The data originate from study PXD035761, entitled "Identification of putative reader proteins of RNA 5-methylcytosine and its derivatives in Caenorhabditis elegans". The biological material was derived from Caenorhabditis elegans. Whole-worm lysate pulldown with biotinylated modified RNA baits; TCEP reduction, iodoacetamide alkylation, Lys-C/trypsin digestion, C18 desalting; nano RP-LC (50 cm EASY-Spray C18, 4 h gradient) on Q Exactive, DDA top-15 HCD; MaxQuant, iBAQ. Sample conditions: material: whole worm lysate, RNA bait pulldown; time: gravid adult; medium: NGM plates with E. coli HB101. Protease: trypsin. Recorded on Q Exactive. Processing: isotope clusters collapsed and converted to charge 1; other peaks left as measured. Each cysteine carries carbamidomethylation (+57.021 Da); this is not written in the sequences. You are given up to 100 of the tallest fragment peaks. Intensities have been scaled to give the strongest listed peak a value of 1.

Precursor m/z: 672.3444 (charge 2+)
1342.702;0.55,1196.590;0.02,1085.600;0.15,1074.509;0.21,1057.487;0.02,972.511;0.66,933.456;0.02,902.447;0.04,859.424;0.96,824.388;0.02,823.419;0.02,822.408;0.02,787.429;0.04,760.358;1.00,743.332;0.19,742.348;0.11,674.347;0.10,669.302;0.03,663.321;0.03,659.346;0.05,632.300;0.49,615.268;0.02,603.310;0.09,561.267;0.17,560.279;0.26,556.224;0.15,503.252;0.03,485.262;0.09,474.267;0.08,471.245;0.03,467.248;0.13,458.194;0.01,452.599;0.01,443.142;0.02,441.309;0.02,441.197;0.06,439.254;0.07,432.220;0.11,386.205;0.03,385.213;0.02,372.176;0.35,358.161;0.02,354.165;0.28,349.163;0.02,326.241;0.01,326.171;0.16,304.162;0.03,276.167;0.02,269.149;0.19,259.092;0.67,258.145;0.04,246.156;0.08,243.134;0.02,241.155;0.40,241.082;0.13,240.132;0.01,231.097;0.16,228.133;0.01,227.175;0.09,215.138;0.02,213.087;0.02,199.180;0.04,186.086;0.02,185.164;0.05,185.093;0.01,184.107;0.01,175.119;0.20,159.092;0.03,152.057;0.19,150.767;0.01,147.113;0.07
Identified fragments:
| m/z | ion |
|---|---|
| 175.119 | y1 |
| 199.180 | int. IL-CO |
| 215.138 | int. EI-CO |
| 227.175 | int. IL |
| 228.133 | int. VQ |
| 231.097 | a2 |
| 241.082 | b2-H2O |
| 243.134 | int. EI |
| 259.092 | b2 |
| 304.162 | y2 |
| 354.165 | b3-H2O |
| 372.176 | b3 |
| 432.220 | y3 |
| 467.248 | b4-H2O |
| 485.262 | b4 |
| 561.267 | y4 |
| 615.268 | y5-NH3 |
| 632.300 | y5 |
| 742.348 | y6-H2O |
| 743.332 | y6-NH3 |
| 760.358 | y6 |
| 859.424 | y7 |
| 972.511 | y8 |
| 1085.600 | y9 |
Best hit: EEILVQAEQER
Chance of being right: 99%
Could also be: none in contention
Monoisotopic mass: 1342.6729 Da; Precursor error: +1.0 ppm; Cleavages seen: 9 of 10; Organism: Caenorhabditis elegans; Measured neutral mass: 1342.674 Da